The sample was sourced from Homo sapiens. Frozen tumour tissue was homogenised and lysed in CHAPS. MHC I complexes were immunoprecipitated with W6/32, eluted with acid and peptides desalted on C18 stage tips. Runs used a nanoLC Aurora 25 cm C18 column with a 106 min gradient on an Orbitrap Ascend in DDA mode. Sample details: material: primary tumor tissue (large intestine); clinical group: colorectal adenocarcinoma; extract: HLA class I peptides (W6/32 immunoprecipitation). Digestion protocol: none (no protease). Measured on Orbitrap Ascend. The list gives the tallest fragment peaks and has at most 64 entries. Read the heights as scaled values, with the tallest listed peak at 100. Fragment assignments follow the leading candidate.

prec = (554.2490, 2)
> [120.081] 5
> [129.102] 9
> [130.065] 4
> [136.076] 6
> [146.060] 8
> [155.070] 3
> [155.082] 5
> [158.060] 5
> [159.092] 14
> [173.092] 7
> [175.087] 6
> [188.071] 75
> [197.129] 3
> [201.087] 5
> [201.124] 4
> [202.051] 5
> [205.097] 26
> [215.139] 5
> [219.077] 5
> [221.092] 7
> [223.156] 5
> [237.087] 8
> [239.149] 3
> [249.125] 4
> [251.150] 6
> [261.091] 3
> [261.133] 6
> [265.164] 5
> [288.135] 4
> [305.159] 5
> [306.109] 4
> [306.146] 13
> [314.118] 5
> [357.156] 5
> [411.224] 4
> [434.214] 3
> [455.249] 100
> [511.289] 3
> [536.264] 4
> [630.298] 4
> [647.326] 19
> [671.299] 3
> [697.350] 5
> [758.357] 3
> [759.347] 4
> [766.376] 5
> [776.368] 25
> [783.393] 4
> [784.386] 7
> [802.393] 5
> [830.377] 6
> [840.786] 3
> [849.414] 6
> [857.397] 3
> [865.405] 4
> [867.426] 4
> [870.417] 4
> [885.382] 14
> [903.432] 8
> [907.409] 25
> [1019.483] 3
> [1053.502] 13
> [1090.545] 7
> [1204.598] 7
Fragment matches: imm W = 159.092 | a2 = 173.092 | b2 = 201.087 | y1 = 205.097 | b3-H2O = 314.118 | y5-NH3 = 630.298 | y5 = 647.326 | y6-H2O = 758.357 | y6-NH3 = 759.347 | y6 = 776.368 | b8-H2O = 885.382 | y7 = 907.409
ID: EAMETRGQW - 0.99
Modifications: none; Molecular formula: C46H70N14O16S; Calculated monoisotopic mass: 1106.4815 Da; Intensity explained: 26%; Taxon: Homo sapiens; Measured neutral mass: 1106.483 Da; Order not shown by the fragments: E1-A2, T5-Q8